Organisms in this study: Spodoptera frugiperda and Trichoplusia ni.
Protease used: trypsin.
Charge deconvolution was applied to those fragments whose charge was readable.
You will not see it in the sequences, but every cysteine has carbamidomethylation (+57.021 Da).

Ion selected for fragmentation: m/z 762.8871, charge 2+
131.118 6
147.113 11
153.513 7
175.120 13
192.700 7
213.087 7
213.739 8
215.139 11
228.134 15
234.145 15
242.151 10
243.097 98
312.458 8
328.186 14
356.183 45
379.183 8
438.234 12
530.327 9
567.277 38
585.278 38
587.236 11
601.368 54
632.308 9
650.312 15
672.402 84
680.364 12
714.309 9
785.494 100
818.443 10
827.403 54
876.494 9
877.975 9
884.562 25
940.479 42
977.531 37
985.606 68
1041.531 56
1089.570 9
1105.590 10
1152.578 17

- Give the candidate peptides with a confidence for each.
  [Acetyl]-AEIQTLIEM[Oxidation]GFSK
Assignment confidence: confident
Lower-ranked matches: none close

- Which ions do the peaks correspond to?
  147.113 → y1
215.139 → int TL
234.145 → y2
242.151 → int IQ
243.097 → b2
328.186 → a3
356.183 → b3
438.234 → y4
567.277 → b5-H2O
585.278 → b5
650.312 → y6-CH4SO
680.364 → b6-H2O
714.309 → y6
827.403 → y7
940.479 → y8
977.531 → y9-CH4SO
1041.531 → y9
1105.590 → y10-CH4SO
1152.578 → y10-NH3

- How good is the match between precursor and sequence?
  theoretical_mz=762.8843; error=+3.6 ppm.